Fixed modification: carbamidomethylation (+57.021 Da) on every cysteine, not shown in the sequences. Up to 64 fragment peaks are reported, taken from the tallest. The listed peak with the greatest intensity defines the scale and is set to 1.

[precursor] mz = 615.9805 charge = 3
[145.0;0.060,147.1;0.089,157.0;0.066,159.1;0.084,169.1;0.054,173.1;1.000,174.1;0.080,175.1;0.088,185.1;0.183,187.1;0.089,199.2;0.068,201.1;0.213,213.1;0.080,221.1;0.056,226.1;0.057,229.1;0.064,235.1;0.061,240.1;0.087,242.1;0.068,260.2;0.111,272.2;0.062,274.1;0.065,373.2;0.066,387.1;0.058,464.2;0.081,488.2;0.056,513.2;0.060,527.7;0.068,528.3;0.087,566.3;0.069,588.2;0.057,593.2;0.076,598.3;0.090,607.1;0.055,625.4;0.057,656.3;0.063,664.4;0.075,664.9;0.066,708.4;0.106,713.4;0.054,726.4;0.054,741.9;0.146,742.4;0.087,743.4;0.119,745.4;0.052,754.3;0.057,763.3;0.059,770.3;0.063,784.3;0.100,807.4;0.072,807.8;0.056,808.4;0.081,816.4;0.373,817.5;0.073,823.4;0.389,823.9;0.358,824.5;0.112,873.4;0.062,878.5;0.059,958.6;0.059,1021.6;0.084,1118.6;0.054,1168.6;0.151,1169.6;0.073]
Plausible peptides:
1. SIYGEKFE[+14.0157]DENFILK (fairly confident, 85%)
2. other (doubtful, 15%)
PTMs: methylation on E8; Chemical formula: C86H128N18O27; Theoretical neutral mass: 1844.9196 Da; Precursor mass error: +0.0 ppm; Cleavages seen: 10 of 14; Protein's organism: Homo sapiens; Measured neutral mass: 1844.920 Da
Fragment assignments:
ion	m/z
a2	173.1
y13++	823.4
b2	201.1
y9	1168.6
y12++	741.9
y2	260.2
y3++	187.1
y1	147.1
y8	1021.6
b7-NH3	808.4
y9 isotope	1169.6
b7-H2O	807.4
y3	373.2
y7	878.5
y6	763.3
y11++	713.4
y6-H2O	745.4

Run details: Organism: Homo sapiens. The sample: material: cervical cytology cells (ThinPrep liquid-based sample); method: Orbitrap Fusion Lumos, DDA. Proteins were digested with trypsin. MS2 resolution: low (0.5 m/z tolerance).